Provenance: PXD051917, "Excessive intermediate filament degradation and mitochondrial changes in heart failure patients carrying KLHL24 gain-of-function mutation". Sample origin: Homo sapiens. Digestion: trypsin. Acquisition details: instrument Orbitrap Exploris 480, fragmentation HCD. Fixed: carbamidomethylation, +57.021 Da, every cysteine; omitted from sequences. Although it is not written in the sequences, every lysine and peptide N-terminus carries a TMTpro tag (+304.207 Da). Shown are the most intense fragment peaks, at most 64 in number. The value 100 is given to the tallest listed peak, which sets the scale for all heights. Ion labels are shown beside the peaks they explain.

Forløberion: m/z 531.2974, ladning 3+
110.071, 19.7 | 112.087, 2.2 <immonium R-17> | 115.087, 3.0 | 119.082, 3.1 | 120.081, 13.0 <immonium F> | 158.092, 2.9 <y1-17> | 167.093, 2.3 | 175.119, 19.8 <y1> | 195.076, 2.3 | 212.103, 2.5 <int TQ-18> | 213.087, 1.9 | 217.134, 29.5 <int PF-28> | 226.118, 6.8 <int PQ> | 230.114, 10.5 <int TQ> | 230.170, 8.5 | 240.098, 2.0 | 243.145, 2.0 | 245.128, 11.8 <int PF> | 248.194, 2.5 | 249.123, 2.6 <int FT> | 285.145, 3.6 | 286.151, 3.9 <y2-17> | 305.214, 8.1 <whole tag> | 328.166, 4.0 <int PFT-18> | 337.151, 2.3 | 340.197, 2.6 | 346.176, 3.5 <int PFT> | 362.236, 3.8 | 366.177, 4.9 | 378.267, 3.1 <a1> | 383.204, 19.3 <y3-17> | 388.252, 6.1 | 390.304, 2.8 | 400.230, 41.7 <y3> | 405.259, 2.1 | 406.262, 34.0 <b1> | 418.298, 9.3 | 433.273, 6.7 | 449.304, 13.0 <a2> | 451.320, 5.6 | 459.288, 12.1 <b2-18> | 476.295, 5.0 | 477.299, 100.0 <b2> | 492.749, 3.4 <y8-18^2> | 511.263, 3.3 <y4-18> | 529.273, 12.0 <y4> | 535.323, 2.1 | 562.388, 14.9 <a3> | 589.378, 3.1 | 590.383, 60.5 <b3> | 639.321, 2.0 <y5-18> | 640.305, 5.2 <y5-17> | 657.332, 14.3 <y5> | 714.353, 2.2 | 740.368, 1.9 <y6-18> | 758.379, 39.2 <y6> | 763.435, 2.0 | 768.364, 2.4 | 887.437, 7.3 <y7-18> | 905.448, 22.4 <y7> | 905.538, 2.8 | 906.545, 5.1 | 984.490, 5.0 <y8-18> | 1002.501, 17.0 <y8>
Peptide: TAIPFTQEPQR 99%
Molecular formula: C65[13C]7H115N17[15N]2O21
Theoretical neutral mass: 1590.8690 Da
Explained intensity: 82%
Backbone bonds with an ion: 9 of 10
Taxon: Homo sapiens
Measured neutral mass: 1590.870 Da
Order taken from the database: P9-Q10